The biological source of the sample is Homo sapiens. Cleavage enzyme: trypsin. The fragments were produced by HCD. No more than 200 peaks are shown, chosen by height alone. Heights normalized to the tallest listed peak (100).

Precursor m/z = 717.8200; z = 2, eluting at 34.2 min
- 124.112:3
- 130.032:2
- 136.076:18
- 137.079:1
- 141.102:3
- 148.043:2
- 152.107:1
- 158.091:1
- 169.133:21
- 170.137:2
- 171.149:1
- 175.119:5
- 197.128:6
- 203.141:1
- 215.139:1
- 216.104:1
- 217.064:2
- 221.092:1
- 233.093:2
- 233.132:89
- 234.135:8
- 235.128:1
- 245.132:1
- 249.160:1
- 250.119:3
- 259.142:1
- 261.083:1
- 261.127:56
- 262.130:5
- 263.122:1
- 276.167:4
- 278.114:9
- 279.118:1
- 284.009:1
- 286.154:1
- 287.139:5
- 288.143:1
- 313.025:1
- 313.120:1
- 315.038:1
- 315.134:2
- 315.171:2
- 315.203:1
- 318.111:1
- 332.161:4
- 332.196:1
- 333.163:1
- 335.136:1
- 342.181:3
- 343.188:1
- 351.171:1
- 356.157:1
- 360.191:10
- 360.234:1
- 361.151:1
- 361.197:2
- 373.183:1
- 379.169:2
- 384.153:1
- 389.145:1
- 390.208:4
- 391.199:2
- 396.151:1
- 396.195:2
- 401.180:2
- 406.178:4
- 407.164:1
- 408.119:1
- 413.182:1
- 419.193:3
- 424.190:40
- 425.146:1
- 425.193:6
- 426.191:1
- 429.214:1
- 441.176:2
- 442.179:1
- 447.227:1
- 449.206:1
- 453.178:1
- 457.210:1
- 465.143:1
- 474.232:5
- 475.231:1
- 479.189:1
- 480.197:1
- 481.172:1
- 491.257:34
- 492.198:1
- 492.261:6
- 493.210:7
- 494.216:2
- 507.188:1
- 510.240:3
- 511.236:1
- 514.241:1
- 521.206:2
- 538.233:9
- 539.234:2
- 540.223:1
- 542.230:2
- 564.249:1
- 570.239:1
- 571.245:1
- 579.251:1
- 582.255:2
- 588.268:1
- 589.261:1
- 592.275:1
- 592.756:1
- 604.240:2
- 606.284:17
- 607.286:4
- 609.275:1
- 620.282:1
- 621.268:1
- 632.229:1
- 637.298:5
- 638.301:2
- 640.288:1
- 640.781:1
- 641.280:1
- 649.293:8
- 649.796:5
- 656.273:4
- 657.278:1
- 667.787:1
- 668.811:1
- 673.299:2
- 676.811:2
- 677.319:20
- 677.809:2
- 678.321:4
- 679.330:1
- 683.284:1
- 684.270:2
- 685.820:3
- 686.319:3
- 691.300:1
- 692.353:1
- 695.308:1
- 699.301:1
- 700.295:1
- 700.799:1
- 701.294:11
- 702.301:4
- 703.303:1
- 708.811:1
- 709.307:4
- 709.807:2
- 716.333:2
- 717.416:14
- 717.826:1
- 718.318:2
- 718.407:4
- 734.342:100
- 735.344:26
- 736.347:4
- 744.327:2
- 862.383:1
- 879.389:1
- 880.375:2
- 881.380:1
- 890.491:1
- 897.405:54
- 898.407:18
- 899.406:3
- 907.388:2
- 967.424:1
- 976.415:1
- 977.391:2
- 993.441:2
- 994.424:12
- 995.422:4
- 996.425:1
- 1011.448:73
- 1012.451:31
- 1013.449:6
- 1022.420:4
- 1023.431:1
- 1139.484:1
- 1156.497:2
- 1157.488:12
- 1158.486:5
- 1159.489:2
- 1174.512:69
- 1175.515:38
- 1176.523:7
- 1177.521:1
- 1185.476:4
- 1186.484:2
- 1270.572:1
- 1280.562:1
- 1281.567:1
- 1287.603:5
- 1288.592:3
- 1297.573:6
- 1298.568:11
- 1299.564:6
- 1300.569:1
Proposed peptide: M(+15.99)LYNYGADTNTR
Conf.: confident, 99%
Modifications: oxidation on M1 | Theoretical neutral mass: 1433.6245 Da | Taxon: Homo sapiens
Labelled peaks: y1 175.12; y2 276.17; y3 390.21; y4 491.26; y5 606.28; y6 677.32; y7 734.34; y8 897.41; y8²⁺ 449.21; y9 1011.45; y10 1174.51; y11 1287.60; b2 261.13; b3 424.19; b4 538.23; b5 701.29; y1-NH3 158.09; y2-NH3 259.14; y3-NH3 373.18; y4-NH3 474.23; y5-H2O 588.27; y5-NH3 589.26; y8-H2O 879.39; y8-NH3 880.38; y9-H2O 993.44; y9-NH3 994.42; y10-H2O 1156.50; y10-NH3 1157.49; y10-NH3²⁺ 579.25; y11-NH3 1270.57; b2-CH4SO 197.13; b3-CH4SO 360.19; b3-H2O 406.18; b4-NH3 521.21; b5-CH4SO 637.30; b5-H2O 683.28; b5-NH3 684.27; a2 233.13; a3 396.20; a4 510.24; a5 673.30; p-CH4SO²⁺ 685.82; p-H2O²⁺ 708.81; p-NH3²⁺ 709.31; internal YG 221.09; internal YN-CO 250.12; internal YN 278.11; internal NYG 335.14; internal LYN 391.20; internal YNY 441.18; imm Y 136.08; imm Y iso1 137.08; a2 iso1 234.14; b2 iso1 262.13; internal YN iso1 279.12; b3-CH4SO iso1 361.20; b3 iso1 425.19; internal YNY iso1 442.18; y4 iso1 492.26; b4 iso1 539.23; y5 iso1 607.29; b5-CH4SO iso1 638.30; y6 iso1 678.32; y6 iso2 679.33; p-CH4SO²⁺ iso1 686.32; b5 iso1 702.30; b5 iso2 703.30; p-NH3²⁺ iso1 709.81; y7 iso1 735.34; y7 iso2 736.35; y8-NH3 iso1 881.38; y8 iso1 898.41; y8 iso2 899.41; y9-NH3 iso1 995.42; y9-NH3 iso2 996.43; y9 iso1 1012.45; y9 iso2 1013.45; y10-NH3 iso1 1158.49; y10-NH3 iso2 1159.49; y10 iso1 1175.52; y10 iso2 1176.52; y10 iso3 1177.52